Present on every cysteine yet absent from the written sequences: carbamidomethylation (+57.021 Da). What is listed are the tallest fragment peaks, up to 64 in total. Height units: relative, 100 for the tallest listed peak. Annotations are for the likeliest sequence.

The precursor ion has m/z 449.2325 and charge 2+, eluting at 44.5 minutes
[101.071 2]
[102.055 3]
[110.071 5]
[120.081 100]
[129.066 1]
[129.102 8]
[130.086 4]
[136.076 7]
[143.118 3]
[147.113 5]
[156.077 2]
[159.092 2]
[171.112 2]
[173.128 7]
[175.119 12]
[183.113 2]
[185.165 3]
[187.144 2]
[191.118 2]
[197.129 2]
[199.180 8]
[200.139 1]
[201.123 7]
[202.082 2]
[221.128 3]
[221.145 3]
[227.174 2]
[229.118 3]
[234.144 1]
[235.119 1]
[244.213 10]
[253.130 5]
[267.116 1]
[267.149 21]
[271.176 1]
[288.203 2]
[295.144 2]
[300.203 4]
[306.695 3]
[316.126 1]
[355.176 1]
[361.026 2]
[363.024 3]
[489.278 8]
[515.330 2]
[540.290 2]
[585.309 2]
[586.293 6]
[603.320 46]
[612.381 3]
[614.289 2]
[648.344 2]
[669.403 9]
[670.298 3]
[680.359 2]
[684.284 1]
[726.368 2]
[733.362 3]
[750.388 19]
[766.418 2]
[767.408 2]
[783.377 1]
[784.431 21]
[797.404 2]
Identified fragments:
mz,ion
120.081,immonium F
175.119,y1
202.082,int NS
267.149,a2
271.176,y2-NH3
288.203,y2
295.144,b2
316.126,int NSN
489.278,y4
585.309,y5-H2O
586.293,y5-NH3
603.320,y5
733.362,y6-NH3
750.388,y6
Candidates, best first:
#1 FFNSNIR, high, 99%
Modified residues: none
Molecular formula: C41H60N12O11
Calculated monoisotopic mass: 896.4505 Da
Bond coverage: 5 of 6
Neutral mass: 896.450 Da
Order taken from the database: S4-N5

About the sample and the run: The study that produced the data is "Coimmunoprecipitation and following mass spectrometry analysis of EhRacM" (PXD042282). Species: Entamoeba histolytica HM-1:IMSS. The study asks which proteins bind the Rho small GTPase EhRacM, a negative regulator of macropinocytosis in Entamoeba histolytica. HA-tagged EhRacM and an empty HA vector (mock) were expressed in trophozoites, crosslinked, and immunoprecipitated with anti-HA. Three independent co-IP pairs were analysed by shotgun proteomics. Sample conditions: strain: HM-1:IMSS; material: trophozoites; genotype: empty vector (pEhEx-HA mock); treatment: DSP crosslinking; medium: BIS medium; extract: anti-HA co-immunoprecipitation eluate. Enzymatic digestion was performed using trypsin. Run on Orbitrap Fusion Lumos.